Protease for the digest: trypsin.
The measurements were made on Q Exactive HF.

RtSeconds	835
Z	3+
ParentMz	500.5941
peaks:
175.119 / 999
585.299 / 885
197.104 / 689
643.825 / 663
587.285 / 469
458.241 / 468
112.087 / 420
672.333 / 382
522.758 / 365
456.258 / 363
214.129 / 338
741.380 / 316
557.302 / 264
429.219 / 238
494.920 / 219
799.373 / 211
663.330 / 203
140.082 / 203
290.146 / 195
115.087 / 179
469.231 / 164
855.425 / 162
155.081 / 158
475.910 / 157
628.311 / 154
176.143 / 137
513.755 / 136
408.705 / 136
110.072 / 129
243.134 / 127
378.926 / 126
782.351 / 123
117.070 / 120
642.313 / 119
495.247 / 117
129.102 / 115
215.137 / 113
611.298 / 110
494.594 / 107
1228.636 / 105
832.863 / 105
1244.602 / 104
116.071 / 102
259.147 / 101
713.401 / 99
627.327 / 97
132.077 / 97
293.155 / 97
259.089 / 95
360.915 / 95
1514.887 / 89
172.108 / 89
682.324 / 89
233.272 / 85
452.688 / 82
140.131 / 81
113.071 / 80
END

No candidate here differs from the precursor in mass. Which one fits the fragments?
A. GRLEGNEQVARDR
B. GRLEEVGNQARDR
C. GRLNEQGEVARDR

It's B: GRLEEVGNQARDR.

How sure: 0.99
Explained peaks: 175.119 [y1] | 290.146 [y2] | 259.147 [y4++] | 408.705 [y7++] | 458.241 [y8++] | 522.758 [y9++] | 587.285 [y10++] | 643.825 [y11++] | 214.129 [b2] | 456.258 [b4] | 585.299 [b5] | 293.155 [b5++] | 741.380 [b7] | 855.425 [b8] | 663.330 [b12++] | 429.219 [y3-NH3] | 627.327 [y5-H2O] | 628.311 [y5-NH3] | 799.373 [y7-NH3] | 513.755 [y9-H2O++] | 197.104 [b2-NH3] | 557.302 [a5] | 494.594 [precursor-H2O+++] | 494.920 [precursor-NH3+++] | 215.137 [internal LE-CO] | 243.134 [internal LE] | 112.087 [R-NH3 immonium]